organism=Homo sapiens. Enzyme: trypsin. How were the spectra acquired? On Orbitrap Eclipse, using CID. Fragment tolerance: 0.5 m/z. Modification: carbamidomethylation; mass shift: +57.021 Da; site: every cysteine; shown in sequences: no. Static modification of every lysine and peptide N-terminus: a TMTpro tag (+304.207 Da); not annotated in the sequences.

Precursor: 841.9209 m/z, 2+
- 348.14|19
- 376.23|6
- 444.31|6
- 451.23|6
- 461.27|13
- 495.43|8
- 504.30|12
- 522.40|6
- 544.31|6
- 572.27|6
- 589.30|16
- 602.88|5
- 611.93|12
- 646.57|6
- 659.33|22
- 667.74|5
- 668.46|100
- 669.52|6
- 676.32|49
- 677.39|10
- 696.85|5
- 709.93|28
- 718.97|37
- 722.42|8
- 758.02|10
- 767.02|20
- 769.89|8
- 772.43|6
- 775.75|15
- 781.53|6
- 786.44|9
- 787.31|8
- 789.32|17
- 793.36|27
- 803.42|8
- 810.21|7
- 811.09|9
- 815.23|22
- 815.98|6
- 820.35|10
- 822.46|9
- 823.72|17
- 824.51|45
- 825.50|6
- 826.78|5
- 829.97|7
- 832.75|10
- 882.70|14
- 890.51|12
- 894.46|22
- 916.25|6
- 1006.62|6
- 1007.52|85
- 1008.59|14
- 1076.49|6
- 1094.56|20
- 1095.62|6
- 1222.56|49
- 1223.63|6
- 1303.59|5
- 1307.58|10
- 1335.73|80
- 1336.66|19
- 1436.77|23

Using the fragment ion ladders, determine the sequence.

Neutral precursor mass: 1681.827 Da, from m/z 841.9209 at charge 2+.

y ladder (C-terminus first), start = water + proton (19.018):
y ion 348.14: +329.12 = an unread stretch
y ion 461.27: +113.13 = L/I
y ion 676.32: +215.05 = a gap, perhaps N + T, or Q + S
y ion 789.32: +113.00 = L/I
y ion 890.51: +101.19 = T
y ion 1307.58: +417.07 = an unread stretch
Mass difference, last y ion to MH+: 375.25 = A with the terminal +304.21

b-ion ladder, read starting at the N-terminus, from a single proton (1.007):
b1 376.23: +375.22 = A with the terminal +304.21
b ion 722.42: +346.19 = a gap, perhaps C(+57.02) + W
b ion 793.36: +70.94 = A
b ion 894.46: +101.10 = T
b ion 1007.52: +113.06 = L/I
b ion 1094.56: +87.04 = S
b ion 1222.56: +128.00 = Q
b ion 1335.73: +113.17 = L/I
b ion 1436.77: +101.04 = T
Between the last b ion and the whole peptide (MH+ - H2O): 228.05 = a gap, perhaps D + L/I, or E + V, or M + P, or N + N

Result: A{346.19}ATLSQLT{228.05}, incomplete where a mass is shown. L is written for L/I.

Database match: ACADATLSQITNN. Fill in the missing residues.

C(cam)AD weighs 346.095, for the gap of 346.19.
NN weighs 228.086, for the gap of 228.05.
Total: 1681.827 Da calculated, 1681.827 Da from the precursor.

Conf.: 99%
Explained peaks: 1007.52 is b7+, 1335.73 is b10+, 1222.56 is b9+, 676.32 is y6+, 793.36 is b5+, 1436.77 is b11+, 659.33 is y6-NH3+, 894.46 is b6+, 1094.56 is b8+, 1336.66 is b10+ isotope, 348.14 is y3+, 789.32 is y7+, 589.30 is y5+ or b3-H2O+, 1008.59 is b7+ isotope, 461.27 is y4+, 890.51 is y8+, 832.75 is precursor-H2O++, 1307.58 is y12+, 677.39 is y6+ isotope, 722.42 is b4+, 1223.63 is b9+ isotope, 376.23 is b1+, 1095.62 is b8+ isotope, 772.43 is y7-NH3+, 444.31 is y4-NH3+, 572.27 is y5-NH3+